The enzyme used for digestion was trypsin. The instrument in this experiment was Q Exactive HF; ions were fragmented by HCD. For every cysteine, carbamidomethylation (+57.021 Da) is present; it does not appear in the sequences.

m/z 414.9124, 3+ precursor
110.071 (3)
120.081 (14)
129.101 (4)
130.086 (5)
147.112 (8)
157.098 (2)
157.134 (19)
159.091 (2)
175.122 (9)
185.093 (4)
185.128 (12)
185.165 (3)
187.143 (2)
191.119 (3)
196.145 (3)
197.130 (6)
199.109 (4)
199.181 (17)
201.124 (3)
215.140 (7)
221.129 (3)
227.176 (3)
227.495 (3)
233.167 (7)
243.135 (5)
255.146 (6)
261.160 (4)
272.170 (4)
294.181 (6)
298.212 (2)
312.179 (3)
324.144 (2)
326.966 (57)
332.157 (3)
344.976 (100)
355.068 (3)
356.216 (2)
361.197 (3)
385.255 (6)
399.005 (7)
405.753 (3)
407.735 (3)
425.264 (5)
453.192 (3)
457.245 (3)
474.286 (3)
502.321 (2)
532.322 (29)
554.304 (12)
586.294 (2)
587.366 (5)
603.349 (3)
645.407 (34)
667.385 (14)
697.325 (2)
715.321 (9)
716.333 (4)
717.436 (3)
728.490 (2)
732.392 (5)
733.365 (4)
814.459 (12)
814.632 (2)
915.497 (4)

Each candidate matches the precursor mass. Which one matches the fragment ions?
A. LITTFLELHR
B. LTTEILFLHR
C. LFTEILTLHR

LITTFLELHR, listed as A.

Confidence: high
What each peak is: y1 at 175.122, y2 at 312.179, y3 at 425.264, y4 at 554.304, y5 at 667.385, y6 at 814.459, y6++ at 407.735, y7 at 915.497, b2 at 227.176, a2 at 199.181, Imm-H at 110.071, Imm-F at 120.081